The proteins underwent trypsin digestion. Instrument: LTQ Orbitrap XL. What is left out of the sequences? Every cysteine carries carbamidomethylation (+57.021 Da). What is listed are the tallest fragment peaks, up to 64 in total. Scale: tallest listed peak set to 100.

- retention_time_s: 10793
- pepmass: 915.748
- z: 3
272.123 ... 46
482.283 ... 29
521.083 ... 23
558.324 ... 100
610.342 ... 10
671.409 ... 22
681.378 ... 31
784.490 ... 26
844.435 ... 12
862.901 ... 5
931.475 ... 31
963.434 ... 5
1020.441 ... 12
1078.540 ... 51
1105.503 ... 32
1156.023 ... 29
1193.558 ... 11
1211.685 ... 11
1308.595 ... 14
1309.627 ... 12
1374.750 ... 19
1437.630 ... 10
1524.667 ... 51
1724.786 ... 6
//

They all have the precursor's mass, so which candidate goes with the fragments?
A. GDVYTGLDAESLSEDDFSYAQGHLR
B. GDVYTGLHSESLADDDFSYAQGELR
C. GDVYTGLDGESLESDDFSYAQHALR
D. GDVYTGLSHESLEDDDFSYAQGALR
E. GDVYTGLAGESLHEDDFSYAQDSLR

A.

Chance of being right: 0.99
Matched peaks: {"y4": 482.283, "y5": 610.342, "y6": 681.378, "y7": 844.435, "y8": 931.475, "y9": 1078.540, "y10": 1193.558, "y13": 1524.667, "y15": 1724.786, "y15++": 862.901, "y18++": 1020.441, "y20++": 1105.503, "y21++": 1156.023, "b3": 272.123, "b13": 1308.595, "b14": 1437.630}